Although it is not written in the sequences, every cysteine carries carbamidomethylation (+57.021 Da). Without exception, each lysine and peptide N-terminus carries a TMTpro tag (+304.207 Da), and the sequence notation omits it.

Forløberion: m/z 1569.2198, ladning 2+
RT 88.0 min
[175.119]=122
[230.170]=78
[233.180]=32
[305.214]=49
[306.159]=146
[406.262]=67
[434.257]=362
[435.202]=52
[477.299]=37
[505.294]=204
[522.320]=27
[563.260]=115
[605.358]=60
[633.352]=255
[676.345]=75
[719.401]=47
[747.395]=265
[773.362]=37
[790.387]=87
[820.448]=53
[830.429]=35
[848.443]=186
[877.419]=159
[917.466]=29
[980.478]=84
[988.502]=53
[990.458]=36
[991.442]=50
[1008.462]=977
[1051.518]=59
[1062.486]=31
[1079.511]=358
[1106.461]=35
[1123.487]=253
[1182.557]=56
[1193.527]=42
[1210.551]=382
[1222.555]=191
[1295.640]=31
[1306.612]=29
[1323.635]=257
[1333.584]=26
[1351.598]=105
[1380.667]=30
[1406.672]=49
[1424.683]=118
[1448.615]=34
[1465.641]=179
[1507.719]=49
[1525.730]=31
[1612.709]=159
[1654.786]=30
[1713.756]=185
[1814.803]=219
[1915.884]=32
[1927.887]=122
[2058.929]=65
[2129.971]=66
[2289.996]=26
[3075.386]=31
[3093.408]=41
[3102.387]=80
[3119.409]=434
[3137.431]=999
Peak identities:
175.119,y1
306.159,y2
435.202,y3
563.260,y4
676.345,y5
790.387,y6
877.419,y7
1123.487,y9
1222.555,y10
1351.598,y11
1465.641,y12
1612.709,y13
1713.756,y14
1814.803,y15
1927.887,y16
2058.929,y17
2289.996,y19
434.257,b1
505.294,b2
633.352,b3
747.395,b4
848.443,b5
1079.511,b7
1210.551,b8
1323.635,b9
1424.683,b10
1525.730,b11
1915.884,b14
2129.971,b16
773.362,y6-NH3
1106.461,y9-NH3
1333.584,y11-H2O
1448.615,y12-NH3
830.429,b5-H2O
990.458,b6-H2O
991.442,b6-NH3
1062.486,b7-NH3
1193.527,b8-NH3
1306.612,b9-NH3
1406.672,b10-H2O
1507.719,b11-H2O
1654.786,b12-H2O
406.262,a1
477.299,a2
605.358,a3
719.401,a4
820.448,a5
1051.518,a7
1182.557,a8
1295.640,a9
3137.431,parent
305.214,whole tag
Top candidate: EAQNTCAMLTTFNEVDMSNIQEMR
Match probability: 0.99
Mods: only the fixed ones; Monoisotopic mass: 3136.4258 Da; Precursor error: -0.3 ppm; Share of listed intensity explained: 78%; Backbone bonds with an ion: 22 of 23; Observed mass: 3136.425 Da; Order taken from the database: C6-A7

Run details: This sample is of Rattus norvegicus origin. Experimental condition: material: hippocampus; time: young adult (8 weeks old at start); tmt mix: ethanol gavage and water gavage rats; fraction: 17. enzyme=trypsin. Which instrument? Q Exactive HF.